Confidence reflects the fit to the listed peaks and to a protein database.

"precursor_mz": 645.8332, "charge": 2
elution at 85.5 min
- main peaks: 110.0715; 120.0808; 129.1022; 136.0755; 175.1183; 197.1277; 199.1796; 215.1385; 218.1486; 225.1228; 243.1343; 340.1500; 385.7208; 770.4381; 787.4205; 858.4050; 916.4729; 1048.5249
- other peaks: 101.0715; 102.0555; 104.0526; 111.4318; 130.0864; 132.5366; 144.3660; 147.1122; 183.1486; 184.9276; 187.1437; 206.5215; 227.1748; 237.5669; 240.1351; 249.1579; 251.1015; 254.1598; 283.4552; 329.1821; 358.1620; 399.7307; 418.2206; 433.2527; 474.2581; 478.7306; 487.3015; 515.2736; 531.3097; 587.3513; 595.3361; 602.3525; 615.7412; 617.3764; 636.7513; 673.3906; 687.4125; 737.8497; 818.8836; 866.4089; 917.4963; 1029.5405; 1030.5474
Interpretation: ELDYPAALAEAK (99%)
Molecular formula: C58H91N13O20 | Theoretical neutral mass: 1289.6503 Da | Error: +1.2 ppm | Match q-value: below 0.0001 | Source protein: DUF3892 domain-containing protein (BATR1942_15895, A0ABM5M216) | Protein positions: 51-62
Labelled peaks: 102.0555 = a1, 129.1022 = y1-H2O, 130.0864 = y1-NH3, 136.0755 = imm(Y), 147.1122 = y1, 215.1385 = a2, 218.1486 = y2, 225.1228 = b2-H2O, 240.1351 = internal-PAA, 243.1343 = b2, 329.1821 = y3-H2O, 340.1500 = b3-H2O, 358.1620 = b3, 385.7208 = y8²⁺, 531.3097 = y5, 602.3525 = y6, 673.3906 = y7, 770.4381 = y8, 916.4729 = y9-NH3, 1048.5249 = y10

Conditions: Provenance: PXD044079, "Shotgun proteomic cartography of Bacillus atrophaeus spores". This sample is of Bacillus atrophaeus ATCC 9372 origin. Digestion: trypsin. Data were collected on Q Exactive HF.